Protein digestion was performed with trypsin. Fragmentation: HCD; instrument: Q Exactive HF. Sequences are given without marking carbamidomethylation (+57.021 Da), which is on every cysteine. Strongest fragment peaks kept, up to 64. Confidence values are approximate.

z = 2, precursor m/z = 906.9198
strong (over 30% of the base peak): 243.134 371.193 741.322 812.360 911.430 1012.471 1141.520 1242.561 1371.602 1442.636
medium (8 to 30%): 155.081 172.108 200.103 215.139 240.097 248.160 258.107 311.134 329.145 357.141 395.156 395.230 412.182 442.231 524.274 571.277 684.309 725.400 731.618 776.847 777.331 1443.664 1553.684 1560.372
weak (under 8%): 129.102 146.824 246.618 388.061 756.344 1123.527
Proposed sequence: LEQAETETVAGCEFTK
Match probability: 99%
Formula: C76H121N19O30S
Theoretical neutral mass: 1811.8247 Da
Precursor mass error: +0.2 ppm
Matched intensity: 86%
Bonds covered: 13 of 15
Residues whose order the peaks leave open: L1-E2, T15-K16
Annotation:
  248.160 y2 +TK
  395.230 y3 +F
  524.274 y4 +E
  684.309 y5 +C
  741.322 y6 +G
  812.360 y7 +A
  911.430 y8 +V
  1012.471 y9 +T
  1141.520 y10 +E
  1242.561 y11 +T
  1371.602 y12 +E
  1442.636 y13 +A
  243.134 b2 +LE
  371.193 b3 +Q
  442.231 b4 +A
  571.277 b5 +E
  129.102 y1-18
  1123.527 y10-18
  1553.684 y14-17
  776.847 y14-18^2+
  777.331 y14-17^2+
  215.139 a2
  172.108 int. QA-28
  200.103 int. QA
  240.097 int. EQ-18
  258.107 int. EQ
  311.134 int. EQA-18
  329.145 int. EQA